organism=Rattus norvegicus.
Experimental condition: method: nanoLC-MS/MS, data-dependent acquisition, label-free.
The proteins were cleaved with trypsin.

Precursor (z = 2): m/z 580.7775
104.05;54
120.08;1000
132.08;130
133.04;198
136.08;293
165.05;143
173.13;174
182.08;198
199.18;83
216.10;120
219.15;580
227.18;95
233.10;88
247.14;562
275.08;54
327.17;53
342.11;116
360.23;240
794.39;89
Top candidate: FVLLMTNC[+57.0215]Y
Estimated probability: 98%
Lower-ranked matches: -
Modifications: carbamidomethylation on C8 | Monoisotopic mass: 1159.5406 Da | Error: -0.1 ppm | Cleavages seen: 4 of 8 | Protein: Uromodulin (Umod, P27590) | Residues: 502-510 | Neutral mass: 1159.540 Da | Residues the ladder does not order: F1-V2, L4-N7
Labelled peaks:
ion	m/z
y1	182.08
y2	342.11
b2	247.14
b3	360.23
a2	219.15
internal LL-CO	199.18
internal TN	216.10
internal LL	227.18
internal MT	233.10
internal NC[+57.0215]	275.08
Imm-M	104.05
Imm-F	120.08
Imm-C(cam)	133.04
Imm-Y	136.08